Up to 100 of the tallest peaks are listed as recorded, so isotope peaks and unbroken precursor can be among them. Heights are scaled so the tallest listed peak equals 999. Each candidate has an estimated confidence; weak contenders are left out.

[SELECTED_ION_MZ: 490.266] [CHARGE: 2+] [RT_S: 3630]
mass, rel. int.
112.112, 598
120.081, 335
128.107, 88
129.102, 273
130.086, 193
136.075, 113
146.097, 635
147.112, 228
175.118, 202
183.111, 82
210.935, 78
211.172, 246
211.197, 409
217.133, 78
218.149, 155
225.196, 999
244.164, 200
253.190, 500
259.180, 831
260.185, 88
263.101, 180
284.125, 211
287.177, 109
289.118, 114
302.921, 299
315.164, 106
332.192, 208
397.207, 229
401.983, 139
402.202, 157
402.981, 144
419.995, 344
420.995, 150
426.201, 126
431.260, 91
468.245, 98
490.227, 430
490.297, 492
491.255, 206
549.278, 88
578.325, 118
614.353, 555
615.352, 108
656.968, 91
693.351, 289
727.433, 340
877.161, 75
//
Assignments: 147.11 (y1+ +K), 218.15 (y2+ +A), 332.19 (y3+ +N), 431.26 (y4+ +V), 578.33 (y5+ +F), 693.35 (y6+ +D), 287.18 (b2+ +[+26.0157]-LF), 402.20 (b3+ +D), 129.10 (y1-H2O+), 130.09 (y1-NH3+), 315.16 (y3-NH3+), 112.11 (a1+), 259.18 (a2+), 120.08 (F immonium), 260.19 (a2+ isotope)
Best hit: [+26.0157]-LFDFVNAK
Conf.: 0.90
Other possibilities: nothing close
Mods: an acetaldehyde adduct on the N-terminus | Explained intensity: 32% | Bonds covered: 6 of 7 | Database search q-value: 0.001 | From protein: FACT complex subunit SSRP1 (SSRP1, Q08945) | Neutral mass: 978.517 Da | Residues whose order the peaks leave open: L1-F2

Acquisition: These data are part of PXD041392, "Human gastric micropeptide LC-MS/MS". Sampled organism(s): Homo sapiens. Experimental condition: extract: 3-10 kDa ultrafiltration fraction. Protein cleavage by trypsin. The peptide ions were fragmented by HCD; the mass spectrometer was Orbitrap Fusion Lumos.